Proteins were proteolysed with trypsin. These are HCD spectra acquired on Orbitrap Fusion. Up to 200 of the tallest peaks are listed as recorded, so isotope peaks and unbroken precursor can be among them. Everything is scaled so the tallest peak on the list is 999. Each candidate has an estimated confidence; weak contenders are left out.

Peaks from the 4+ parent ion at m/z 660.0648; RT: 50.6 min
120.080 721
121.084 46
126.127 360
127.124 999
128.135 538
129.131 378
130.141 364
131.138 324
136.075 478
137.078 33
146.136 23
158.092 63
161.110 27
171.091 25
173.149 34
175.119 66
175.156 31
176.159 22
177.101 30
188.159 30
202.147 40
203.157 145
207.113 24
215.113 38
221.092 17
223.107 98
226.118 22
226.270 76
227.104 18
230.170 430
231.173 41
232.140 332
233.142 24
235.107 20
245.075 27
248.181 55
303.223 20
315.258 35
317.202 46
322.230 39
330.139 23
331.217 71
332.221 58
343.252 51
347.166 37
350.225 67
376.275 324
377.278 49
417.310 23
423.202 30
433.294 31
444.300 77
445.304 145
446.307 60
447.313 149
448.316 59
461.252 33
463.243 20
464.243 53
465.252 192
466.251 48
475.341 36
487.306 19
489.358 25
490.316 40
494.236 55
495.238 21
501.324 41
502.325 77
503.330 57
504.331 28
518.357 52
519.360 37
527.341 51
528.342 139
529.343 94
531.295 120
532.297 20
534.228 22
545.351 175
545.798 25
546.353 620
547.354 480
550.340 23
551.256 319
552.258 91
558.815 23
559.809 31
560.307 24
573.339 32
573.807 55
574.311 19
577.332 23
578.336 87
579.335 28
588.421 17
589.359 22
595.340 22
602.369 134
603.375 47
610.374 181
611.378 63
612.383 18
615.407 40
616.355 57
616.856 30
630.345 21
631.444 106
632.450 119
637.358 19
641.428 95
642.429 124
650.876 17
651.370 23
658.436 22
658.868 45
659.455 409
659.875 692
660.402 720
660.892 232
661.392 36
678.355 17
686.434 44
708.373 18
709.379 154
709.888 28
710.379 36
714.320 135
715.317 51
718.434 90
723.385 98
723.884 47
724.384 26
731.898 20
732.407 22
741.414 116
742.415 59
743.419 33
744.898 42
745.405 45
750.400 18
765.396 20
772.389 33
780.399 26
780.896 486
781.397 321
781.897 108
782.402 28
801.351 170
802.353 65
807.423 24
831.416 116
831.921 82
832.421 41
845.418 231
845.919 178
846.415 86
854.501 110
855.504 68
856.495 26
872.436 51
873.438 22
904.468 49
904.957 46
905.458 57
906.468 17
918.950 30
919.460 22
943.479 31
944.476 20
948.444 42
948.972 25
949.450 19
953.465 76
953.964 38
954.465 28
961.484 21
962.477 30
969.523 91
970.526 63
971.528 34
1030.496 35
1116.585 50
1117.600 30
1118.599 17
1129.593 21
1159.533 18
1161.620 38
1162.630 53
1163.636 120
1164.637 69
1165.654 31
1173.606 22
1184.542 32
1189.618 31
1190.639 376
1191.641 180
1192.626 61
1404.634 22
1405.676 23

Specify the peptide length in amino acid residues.
Number of residues: 21.

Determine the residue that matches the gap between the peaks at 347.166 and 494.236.
The gap amounts to 147.070; the matching residue is phenylalanine (F) at residue mass 147.068.

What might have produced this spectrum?
(+229.16)-SVDFSRPQLGEDEFSYGFDGR (prob. 99%)

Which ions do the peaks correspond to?
120.080 (immonium F), 121.084 (immonium F 13C), 126.127 (reporter ion), 127.124 (reporter ion), 128.135 (reporter ion), 129.131 (reporter ion), 130.141 (reporter ion), 131.138 (reporter ion), 136.075 (immonium Y), 137.078 (immonium Y 13C), 158.092 (y1-NH3), 175.119 (y1), 215.113 (y2-NH3), 230.170 (tag ion), 231.173 (tag ion 13C), 232.140 (y2), 233.142 (y2 13C), 317.202 (b1), 330.139 (y3-NH3), 347.166 (y3), 461.252 (b6 2+), 494.236 (y4), 495.238 (y4 13C), 531.295 (b3), 532.297 (b3 13C), 534.228 (y5-NH3), 551.256 (y5), 552.258 (y5 13C), 573.807 (b8 2+), 574.311 (b8 2+ 13C), 630.345 (b9 2+), 714.320 (y6), 715.317 (y6 13C), 723.385 (b11 2+), 723.884 (b11 2+ 13C), 724.384 (b11 2+ 13C2), 765.396 (b5), 772.389 (b12-NH3 2+), 780.896 (b12 2+), 781.397 (b12 2+ 13C), 781.897 (b12 2+ 13C2), 782.402 (b12 2+ 13C3), 801.351 (y7), 802.353 (y7 13C), 845.418 (b13 2+), 845.919 (b13 2+ 13C), 846.415 (b13 2+ 13C2), 904.468 (b6-NH3), 918.950 (b14 2+), 919.460 (b14 2+ 13C), 953.465 (b15-H2O 2+), 953.964 (b15-H2O 2+ 13C), 954.465 (b15-H2O 2+ 13C2)